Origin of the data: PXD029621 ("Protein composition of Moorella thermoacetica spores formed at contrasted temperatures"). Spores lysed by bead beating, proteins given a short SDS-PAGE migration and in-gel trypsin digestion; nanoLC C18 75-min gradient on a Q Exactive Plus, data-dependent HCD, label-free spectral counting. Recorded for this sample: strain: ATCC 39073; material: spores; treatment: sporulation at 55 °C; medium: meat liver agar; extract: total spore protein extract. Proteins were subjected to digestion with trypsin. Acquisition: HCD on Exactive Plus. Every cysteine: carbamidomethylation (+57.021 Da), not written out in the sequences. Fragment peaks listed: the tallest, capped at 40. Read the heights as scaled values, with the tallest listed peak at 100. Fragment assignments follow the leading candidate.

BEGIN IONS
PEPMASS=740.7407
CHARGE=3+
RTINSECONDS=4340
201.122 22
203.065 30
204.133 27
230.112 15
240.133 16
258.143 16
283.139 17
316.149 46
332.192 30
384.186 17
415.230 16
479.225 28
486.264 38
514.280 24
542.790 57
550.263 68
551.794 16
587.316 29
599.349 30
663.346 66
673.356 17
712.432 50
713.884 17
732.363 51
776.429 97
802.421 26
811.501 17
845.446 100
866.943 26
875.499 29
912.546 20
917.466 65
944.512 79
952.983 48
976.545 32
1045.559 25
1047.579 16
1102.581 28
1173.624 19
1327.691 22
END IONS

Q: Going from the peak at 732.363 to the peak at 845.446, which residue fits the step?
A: Taking the difference yields 113.083, in agreement with leucine or isoleucine (L/I), residue mass 113.084.

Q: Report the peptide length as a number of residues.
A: Length: 24 residues.

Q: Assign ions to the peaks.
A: 204.133 (y2), 332.192 (y4), 479.225 (y5), 550.263 (y6), 663.346 (y7), 776.429 (y8), 875.499 (y9), 976.545 (y10), 1047.579 (y11), 732.363 (b8), 845.446 (b9), 944.512 (b10), 1045.559 (b11), 1102.581 (b12), 551.794 (b12^2+), 1173.624 (b13), 587.316 (b13^2+), 673.356 (b15^2+), 258.143 (y3-NH3), 599.349 (y7-CH4SO), 712.432 (y8-CH4SO), 811.501 (y9-CH4SO), 912.546 (y10-CH4SO), 415.230 (b4-NH3), 486.264 (b5-NH3), 514.280 (b11-H2O^2+), 542.790 (b12-H2O^2+), 1327.691 (b15-H2O), 713.884 (b16-H2O^2+), 201.122 (int VT), 230.112 (int TGA)

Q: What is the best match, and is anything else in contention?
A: KGVFAGGDIVTGAATVILAM[Oxidation]GAGK
Match confidence: 99%

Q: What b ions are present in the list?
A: b8, b9, b10, b11, b12, b13 and b15.

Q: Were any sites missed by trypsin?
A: Yes, 1; the enzyme did not cut after K1.

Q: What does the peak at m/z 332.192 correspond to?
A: The identity of the m/z 332.192 peak is y4: the last 4 residues (GAGK), charge 1+.